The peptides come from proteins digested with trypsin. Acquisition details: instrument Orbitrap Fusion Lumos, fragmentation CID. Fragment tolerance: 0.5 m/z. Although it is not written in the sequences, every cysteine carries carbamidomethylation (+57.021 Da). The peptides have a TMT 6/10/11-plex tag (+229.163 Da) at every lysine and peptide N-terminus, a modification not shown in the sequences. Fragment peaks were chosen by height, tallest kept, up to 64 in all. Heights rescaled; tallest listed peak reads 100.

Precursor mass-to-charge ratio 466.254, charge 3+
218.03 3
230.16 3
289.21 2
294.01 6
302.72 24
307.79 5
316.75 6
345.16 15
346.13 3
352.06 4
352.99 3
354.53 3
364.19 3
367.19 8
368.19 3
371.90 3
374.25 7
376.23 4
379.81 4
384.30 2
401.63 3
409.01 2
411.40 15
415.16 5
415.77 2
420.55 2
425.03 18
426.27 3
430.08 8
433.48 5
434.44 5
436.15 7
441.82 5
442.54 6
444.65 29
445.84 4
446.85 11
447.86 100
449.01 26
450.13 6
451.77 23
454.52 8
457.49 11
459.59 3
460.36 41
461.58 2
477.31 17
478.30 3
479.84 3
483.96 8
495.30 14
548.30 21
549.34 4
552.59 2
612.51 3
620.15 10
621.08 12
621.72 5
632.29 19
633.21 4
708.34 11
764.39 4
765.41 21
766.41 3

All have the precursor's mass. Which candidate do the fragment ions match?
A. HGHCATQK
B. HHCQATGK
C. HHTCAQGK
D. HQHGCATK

D.

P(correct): 99%
Peaks accounted for: 345.16 b4^2+; 367.19 b1; 376.23 y1; 425.03 b5^2+; 451.77 y6^2+ or b6-H2O^2+; 460.36 precursor-H2O^3+; 477.31 y2; 495.30 b2; 548.30 y3; 549.34 y3 13C; 632.29 b3; 633.21 b3 13C; 708.34 y4; 765.41 y5; 766.41 y5 13C